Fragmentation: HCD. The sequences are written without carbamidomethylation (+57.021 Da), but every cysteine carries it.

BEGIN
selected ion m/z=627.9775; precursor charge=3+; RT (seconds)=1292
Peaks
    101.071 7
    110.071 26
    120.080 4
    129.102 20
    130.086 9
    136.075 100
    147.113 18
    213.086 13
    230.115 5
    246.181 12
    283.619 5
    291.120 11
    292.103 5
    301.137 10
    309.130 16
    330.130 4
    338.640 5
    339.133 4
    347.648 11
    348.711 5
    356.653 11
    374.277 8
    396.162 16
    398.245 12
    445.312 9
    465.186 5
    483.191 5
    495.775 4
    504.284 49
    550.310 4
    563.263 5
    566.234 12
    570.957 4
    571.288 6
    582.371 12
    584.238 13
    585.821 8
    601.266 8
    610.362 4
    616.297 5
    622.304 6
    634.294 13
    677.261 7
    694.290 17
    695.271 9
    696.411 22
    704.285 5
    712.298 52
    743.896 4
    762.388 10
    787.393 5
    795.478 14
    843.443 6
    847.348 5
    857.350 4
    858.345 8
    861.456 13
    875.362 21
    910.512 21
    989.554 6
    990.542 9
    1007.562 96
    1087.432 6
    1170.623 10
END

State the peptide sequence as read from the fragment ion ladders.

The precursor at m/z 627.9775, charge 3+, has a neutral mass of 1880.911 Da.

The y-ion series, read from the C-terminus, with a start of 19.018 (water plus a proton):
y1 147.113: +128.095 = K
y2 246.181: +99.068 = V
y3 374.277: +128.096 = K
y4 445.312: +71.035 = A
y5 582.371: +137.059 = H
y6 696.411: +114.040 = N
y7 795.478: +99.067 = V
y8 910.512: +115.034 = D
y9 1007.562: +97.050 = P
y10 1170.623: +163.061 = Y
Remaining mass between the last y ion and MH+: 711.29 = residues left unassigned

b ladder, starting at 1.007 for a proton, read from the N-terminus:
b(n) 309.130: +308.123 = residues left unassigned
b(n) 396.162: +87.032 = S
b(n) 483.191: +87.029 = S
b(n) 584.238: +101.047 = T
b(n) 712.298: +128.060 = Q
b(n) 875.362: +163.064 = Y
b(n) 1087.432: +212.070 = possibly D + P (order not shown)

The steps fix [308.123 Da]SSTQYPDVNHAKVK, where a mass stands for residues that they leave open.

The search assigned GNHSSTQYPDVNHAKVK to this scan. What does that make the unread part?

GNH weighs 308.123, for the gap of 308.123.
Calculated mass 1880.913 Da; observed 1880.911 Da.

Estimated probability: 99%
Ions assigned: 101.071 is immonium Q, 110.071 is immonium H, 129.102 is y1-H2O+, 130.086 is y1-NH3+, 136.075 is immonium Y, 147.113 is y1+, 213.086 is int(PD), 246.181 is y2+, 283.619 is b6-H2O++, 291.120 is b3-H2O+, 292.103 is b3-NH3+, 309.130 is b3+, 347.648 is b7-H2O++, 348.711 is y6++, 356.653 is b7++, 374.277 is y3+, 396.162 is b4+, 398.245 is y7++, 445.312 is y4+, 465.186 is b5-H2O+, 483.191 is b5+, 495.775 is y9-NH3++, 504.284 is y9++, 566.234 is b6-H2O+, 570.957 is y15+++, 571.288 is y15+++ isotope, 582.371 is y5+, 584.238 is b6+, 585.821 is y10++, 622.304 is p-NH3+++, 634.294 is int(PDVNHA), 694.290 is b7-H2O+, 695.271 is b7-NH3+, 696.411 is y6+, 712.298 is b7+, 787.393 is y14++, 795.478 is y7+, 857.350 is b8-H2O+, 858.345 is b8-NH3+, 875.362 is b8+, 910.512 is y8+, 989.554 is y9-H2O+, 990.542 is y9-NH3+, 1007.562 is y9+, 1087.432 is b10+, 1170.623 is y10+